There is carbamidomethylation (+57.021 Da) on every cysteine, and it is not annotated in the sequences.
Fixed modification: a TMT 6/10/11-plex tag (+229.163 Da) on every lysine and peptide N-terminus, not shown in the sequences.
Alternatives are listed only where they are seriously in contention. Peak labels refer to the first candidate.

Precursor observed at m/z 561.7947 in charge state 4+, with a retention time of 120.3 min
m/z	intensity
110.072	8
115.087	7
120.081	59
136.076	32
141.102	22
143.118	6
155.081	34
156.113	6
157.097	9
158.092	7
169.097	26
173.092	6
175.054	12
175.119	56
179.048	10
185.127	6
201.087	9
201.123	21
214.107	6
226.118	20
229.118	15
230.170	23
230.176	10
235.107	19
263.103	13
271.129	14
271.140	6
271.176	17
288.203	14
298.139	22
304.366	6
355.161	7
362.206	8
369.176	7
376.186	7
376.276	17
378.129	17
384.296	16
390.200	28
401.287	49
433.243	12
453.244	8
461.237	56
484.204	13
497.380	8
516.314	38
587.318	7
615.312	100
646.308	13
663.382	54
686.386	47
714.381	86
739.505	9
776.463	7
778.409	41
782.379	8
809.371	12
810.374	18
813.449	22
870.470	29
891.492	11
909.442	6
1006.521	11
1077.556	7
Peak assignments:
y1: 175.119
y2: 288.203
y3: 401.287
y4: 516.314
y5: 663.382
y6: 778.409
y7: 891.492
y8: 1006.521
y9: 1077.556
b1: 390.200
b2: 461.237
b4: 615.312
b5: 714.381
b6: 813.449
b7: 870.470
y1-NH3: 158.092
y2-NH3: 271.176
a1: 362.206
a2: 433.243
a4: 587.318
a5: 686.386
AP-CO internal: 141.102
PG internal: 155.081
GV internal: 157.097
AP internal: 169.097
AE-CO internal: 173.092
AE internal: 201.087
DI-CO internal: 201.123
APG internal: 226.118
DI internal: 229.118
DF-CO internal: 235.107
DF internal: 263.103
PAE internal: 298.139
GPAE internal: 355.161
PAEA internal: 369.176
IDF internal: 376.186
DFD internal: 378.129
PAEAD internal: 484.204
F immonium: 120.081
cleaved tag: 230.170
Proposed sequence: CAPGVVGPAEADIDFDIIR
Match probability: 99%
Other possibilities: n/a
Modifications: only the fixed ones
Elemental formula: C96[13C]4H159N24[15N]O31S
Calculated mass: 2243.1459 Da
Precursor mass error: +1.7 ppm
Explained intensity: 81%
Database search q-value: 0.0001
Protein: Filamin-A (FLNA, P21333)
Protein positions: 810-828
Organism: Homo sapiens
Observed mass: 2243.150 Da
Order not fixed by the main ion series: P3-G4, P8-E10

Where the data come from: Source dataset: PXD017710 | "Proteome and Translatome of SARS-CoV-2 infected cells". In terms of species, the sample is from Homo sapiens. The sample: run type: fraction series; material: cells; fraction: 3. Protein cleavage by trypsin. The peptide ions were fragmented by HCD; the mass spectrometer was Q Exactive HF.